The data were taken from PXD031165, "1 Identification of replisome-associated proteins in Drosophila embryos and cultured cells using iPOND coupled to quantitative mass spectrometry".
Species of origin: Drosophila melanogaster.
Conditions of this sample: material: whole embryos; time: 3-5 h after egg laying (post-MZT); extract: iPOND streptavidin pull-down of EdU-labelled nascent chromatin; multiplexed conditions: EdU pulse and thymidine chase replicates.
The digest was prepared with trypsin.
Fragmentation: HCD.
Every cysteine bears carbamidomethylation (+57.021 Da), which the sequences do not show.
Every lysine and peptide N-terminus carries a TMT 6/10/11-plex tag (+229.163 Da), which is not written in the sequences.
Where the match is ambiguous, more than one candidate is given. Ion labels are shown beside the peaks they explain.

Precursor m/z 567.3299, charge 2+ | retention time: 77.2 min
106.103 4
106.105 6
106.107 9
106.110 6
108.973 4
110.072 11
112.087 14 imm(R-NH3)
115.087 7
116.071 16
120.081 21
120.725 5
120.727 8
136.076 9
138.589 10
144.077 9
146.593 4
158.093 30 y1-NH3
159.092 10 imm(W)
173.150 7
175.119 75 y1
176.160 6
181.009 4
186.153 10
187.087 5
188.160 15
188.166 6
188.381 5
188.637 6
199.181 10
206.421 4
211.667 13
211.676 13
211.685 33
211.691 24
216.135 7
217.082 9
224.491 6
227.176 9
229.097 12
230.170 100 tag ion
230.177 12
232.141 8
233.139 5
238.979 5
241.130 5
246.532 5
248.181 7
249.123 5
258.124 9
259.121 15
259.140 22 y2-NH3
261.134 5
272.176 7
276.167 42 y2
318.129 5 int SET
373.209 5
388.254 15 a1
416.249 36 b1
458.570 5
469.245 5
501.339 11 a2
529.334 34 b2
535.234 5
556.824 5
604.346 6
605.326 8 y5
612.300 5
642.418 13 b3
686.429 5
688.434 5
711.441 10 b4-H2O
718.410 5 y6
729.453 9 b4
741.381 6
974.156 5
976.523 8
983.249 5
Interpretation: WIISETR - confident
Modifications: only the fixed ones | Elemental formula: C49[13C]4H85N12[15N]O14 | Mass error: +0.8 ppm | Explained intensity: 47% | Bond coverage: 6 of 6 | From protein: Brahma-associated protein of 60 kDa (Bap60, Q9VYG2) | Position in protein: 455-461 | Order not shown by the fragments: none